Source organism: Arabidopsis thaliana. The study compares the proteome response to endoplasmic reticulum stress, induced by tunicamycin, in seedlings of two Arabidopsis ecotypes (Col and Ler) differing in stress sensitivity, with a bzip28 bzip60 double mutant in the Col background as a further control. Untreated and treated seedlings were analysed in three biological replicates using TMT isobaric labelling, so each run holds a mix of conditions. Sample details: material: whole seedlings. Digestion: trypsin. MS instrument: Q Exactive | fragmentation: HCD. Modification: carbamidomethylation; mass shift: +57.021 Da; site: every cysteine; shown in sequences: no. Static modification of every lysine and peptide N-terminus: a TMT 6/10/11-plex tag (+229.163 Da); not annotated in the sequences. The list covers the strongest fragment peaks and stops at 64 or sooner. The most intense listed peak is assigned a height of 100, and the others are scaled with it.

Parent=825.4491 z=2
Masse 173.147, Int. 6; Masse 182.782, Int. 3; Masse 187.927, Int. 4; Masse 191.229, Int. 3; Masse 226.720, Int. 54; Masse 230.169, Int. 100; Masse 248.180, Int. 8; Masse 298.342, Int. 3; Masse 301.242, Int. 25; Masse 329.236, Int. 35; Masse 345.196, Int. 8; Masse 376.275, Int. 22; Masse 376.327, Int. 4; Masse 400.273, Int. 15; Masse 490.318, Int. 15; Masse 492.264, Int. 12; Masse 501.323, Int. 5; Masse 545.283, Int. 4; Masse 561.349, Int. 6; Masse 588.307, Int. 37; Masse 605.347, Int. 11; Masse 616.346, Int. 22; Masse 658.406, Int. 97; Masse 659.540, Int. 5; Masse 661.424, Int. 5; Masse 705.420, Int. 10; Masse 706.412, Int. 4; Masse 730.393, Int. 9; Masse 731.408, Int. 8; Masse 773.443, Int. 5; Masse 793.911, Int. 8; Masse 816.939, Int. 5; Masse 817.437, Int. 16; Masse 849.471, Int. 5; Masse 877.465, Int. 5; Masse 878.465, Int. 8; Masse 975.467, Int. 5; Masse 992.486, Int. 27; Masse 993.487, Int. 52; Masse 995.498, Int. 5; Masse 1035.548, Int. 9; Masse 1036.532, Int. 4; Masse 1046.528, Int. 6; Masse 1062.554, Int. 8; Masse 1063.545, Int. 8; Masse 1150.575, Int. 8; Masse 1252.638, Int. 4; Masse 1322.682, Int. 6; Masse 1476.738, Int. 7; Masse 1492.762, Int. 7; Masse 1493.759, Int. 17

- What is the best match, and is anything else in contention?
  * VATDNFDPANK (almost certain, 99%)

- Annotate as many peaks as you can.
  376.275 = y1 | 490.318 = y2 | 561.349 = y3 | 658.406 = y4 | 773.443 = y5 | 329.236 = b1 | 400.273 = b2 | 501.323 = b3 | 616.346 = b4 | 730.393 = b5 | 877.465 = b6 | 992.486 = b7 | 975.467 = b7-NH3 | 301.242 = a1 | 849.471 = a6 | 816.939 = precursor-NH3++ | 230.169 = intact tag | 731.408 = b5 isotope

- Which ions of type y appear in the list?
  y1, y2, y3, y4 and y5.

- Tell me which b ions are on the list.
  b1, b2, b3, b4, b5, b6 and b7.

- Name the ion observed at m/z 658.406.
  The peak at m/z 658.406 comes from y4, that is, the last 4 residues (PANK), charge 1+.